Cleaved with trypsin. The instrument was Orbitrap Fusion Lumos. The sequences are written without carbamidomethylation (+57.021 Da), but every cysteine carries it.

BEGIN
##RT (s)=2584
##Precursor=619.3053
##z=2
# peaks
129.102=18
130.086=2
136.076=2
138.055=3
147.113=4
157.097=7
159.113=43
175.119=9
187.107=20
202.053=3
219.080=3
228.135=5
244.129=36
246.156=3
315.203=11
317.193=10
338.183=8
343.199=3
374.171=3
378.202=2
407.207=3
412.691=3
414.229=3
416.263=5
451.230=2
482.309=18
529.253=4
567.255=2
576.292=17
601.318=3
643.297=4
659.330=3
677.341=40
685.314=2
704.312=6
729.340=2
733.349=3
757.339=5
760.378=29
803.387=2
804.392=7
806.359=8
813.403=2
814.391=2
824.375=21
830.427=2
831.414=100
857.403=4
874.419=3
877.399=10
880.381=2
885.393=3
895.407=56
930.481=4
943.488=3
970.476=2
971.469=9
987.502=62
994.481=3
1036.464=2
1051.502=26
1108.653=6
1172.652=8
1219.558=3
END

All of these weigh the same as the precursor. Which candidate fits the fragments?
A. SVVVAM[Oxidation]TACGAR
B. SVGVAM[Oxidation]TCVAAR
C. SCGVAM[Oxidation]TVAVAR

Answer: B

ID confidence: 0.99
Matched peaks: y1 = 175.119 | y2 = 246.156 | y3 = 317.193 | y4 = 416.263 | y5 = 576.292 | y6 = 677.341 | y7 = 824.375 | y7++ = 412.691 | y8 = 895.407 | y9 = 994.481 | y10 = 1051.502 | b2 = 187.107 | b3 = 244.129 | b4 = 343.199 | y6-H2O = 659.330 | y7-CH4SO = 760.378 | y7-H2O = 806.359 | y8-CH4SO = 831.414 | y8-H2O = 877.399 | y9-CH4SO = 930.481 | y10-CH4SO = 987.502 | a2 = 159.113 | a4 = 315.203 | internal VG-CO = 129.102 | internal VG = 157.097 | internal AM[Oxidation] = 219.080 | internal GVA = 228.135